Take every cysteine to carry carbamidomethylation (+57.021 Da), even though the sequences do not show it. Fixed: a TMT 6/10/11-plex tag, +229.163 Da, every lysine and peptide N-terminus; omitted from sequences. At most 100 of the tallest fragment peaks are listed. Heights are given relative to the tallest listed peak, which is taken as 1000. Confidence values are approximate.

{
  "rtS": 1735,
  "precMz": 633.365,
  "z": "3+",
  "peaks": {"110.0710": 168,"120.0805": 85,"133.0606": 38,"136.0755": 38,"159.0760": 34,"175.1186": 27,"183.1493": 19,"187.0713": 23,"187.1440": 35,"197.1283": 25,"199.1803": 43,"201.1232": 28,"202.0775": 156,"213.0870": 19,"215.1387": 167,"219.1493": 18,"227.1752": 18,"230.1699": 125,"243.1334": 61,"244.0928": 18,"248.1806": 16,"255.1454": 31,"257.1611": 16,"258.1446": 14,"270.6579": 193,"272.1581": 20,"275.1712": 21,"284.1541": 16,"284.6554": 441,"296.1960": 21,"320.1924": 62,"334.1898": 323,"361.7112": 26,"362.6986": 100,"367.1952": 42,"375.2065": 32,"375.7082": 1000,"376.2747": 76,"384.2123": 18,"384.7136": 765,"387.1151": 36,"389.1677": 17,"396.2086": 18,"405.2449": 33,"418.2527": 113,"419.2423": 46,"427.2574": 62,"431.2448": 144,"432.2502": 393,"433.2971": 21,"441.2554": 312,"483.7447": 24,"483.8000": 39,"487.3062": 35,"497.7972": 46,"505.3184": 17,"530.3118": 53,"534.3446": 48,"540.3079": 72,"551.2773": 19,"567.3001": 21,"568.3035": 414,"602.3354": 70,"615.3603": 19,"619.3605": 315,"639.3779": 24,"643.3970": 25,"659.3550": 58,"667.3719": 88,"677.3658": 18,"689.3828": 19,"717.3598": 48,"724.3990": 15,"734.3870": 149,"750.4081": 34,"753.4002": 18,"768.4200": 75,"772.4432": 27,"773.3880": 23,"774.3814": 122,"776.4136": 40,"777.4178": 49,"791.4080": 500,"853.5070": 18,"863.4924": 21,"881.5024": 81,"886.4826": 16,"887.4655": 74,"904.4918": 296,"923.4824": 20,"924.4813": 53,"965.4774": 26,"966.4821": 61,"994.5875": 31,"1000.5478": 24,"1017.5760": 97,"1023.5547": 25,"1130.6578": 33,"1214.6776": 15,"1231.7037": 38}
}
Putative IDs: {"SNHVTLILGN(deam)KEN": "99%"}
Molecular formula: C77[13C]8H142N20[15N]2O26 | Matched intensity: 77% | Bond coverage: 10 of 12 | Measured neutral mass: 1897.073 Da | Order taken from the database: S1-N2, K11-E12
Ion assignments: 110.07 imm. H | 133.06 y1 | 187.14 int TL-CO | 197.13 int TL-H2O | 199.18 int LI-CO | 201.12 int VT | 215.14 int TL | 227.18 int LI | 230.17 whole tag | 244.09 y2-H2O | 284.66 b3++ | 334.19 b4++ | 375.71 b5-H2O++ | 384.71 b5++ | 396.21 y5++ | 431.24 b2 | 432.25 b6-H2O++ | 441.26 b6++ | 487.31 int KE | 497.80 b7++ | 530.31 int GN(deam)K | 540.31 a3 | 551.28 b3-NH3 | 568.30 b3 | 602.34 y3-NH3 | 619.36 y3 | 639.38 a4 | 643.40 int LGN(deam)K | 659.36 int GN(deam)KE | 667.37 b4 | 717.36 y4-NH3 | 734.39 y4 | 750.41 b5-H2O | 768.42 b5 | 774.38 y5-NH3 | 791.41 y5 | 853.51 a6 | 863.49 b6-H2O | 881.50 b6 | 886.48 y6-H2O | 887.47 y6-NH3 | 904.49 y6 | 994.59 b7 | 1000.55 y7-NH3 | 1017.58 y7 | 1130.66 y8 | 1214.68 y9-NH3 | 1231.70 y9

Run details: Derived from Chryseobacterium sp. P567. Sample conditions: strain: WX1; material: cells; time: 24 h; medium: doxycycline degradation medium. The digesting enzyme was trypsin. For these measurements the instrument was Orbitrap Exploris 480 and fragmentation was done by HCD.